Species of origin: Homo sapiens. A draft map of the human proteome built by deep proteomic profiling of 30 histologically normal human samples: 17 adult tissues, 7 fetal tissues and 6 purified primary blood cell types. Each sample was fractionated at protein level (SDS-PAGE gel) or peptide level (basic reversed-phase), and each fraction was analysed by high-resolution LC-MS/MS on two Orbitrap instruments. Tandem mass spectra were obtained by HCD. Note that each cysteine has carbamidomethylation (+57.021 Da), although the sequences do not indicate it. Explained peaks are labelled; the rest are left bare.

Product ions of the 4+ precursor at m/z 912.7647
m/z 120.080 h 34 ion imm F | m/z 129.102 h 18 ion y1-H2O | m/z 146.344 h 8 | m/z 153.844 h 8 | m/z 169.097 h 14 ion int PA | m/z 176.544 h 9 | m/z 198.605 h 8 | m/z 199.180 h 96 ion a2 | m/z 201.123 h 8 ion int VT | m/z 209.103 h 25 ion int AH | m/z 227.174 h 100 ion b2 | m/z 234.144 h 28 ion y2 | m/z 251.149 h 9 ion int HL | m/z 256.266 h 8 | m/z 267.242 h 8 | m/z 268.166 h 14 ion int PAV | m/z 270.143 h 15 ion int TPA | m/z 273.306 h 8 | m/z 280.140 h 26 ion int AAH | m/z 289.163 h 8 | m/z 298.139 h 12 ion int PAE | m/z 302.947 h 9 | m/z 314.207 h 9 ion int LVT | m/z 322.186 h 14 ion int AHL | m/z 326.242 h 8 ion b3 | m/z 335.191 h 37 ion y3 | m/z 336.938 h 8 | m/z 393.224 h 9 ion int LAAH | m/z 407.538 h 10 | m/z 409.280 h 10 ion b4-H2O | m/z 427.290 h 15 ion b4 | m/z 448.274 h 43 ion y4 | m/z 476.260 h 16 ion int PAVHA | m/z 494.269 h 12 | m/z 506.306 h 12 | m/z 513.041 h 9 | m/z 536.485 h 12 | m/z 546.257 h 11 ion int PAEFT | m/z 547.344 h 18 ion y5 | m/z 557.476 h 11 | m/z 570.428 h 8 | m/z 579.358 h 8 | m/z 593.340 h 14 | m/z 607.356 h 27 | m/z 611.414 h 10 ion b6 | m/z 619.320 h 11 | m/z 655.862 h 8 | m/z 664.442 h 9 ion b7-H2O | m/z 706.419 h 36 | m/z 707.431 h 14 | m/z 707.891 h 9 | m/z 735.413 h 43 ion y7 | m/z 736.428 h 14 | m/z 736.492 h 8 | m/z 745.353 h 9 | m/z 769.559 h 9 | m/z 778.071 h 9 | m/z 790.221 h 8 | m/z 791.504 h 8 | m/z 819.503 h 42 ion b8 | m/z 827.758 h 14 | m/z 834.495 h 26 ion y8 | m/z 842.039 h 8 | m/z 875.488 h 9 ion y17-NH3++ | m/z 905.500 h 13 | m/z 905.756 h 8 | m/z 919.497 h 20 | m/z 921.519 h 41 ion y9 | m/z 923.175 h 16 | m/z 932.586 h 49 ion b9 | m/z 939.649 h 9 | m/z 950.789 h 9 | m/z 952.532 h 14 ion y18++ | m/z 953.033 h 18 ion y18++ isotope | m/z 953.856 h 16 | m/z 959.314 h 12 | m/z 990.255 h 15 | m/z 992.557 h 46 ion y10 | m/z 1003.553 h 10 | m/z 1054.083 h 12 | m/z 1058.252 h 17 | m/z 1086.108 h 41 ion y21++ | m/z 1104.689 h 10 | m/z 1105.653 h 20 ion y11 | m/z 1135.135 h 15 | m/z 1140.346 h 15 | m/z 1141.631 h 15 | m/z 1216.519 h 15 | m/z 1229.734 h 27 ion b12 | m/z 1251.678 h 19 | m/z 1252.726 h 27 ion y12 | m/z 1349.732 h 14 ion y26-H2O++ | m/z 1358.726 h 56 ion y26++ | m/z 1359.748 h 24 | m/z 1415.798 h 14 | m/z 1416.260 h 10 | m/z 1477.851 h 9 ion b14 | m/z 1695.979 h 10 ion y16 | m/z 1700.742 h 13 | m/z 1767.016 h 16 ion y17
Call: LLVTLAAHLPAEFTPAVHASLDKFLASVSTVLTSK
Estimated confidence: confident, 99%
Lower-ranked matches: none found
Modifications: none | Formula: C169H275N41O48 | Mass error: -1.1 ppm | Cleavages seen: 21 of 34 | Taxon: Homo sapiens | Order not shown by the fragments: L5-A6, A7-H8, P10-E12, F13-T14, P15-V17, S20-K23, S29-T30, S34-K35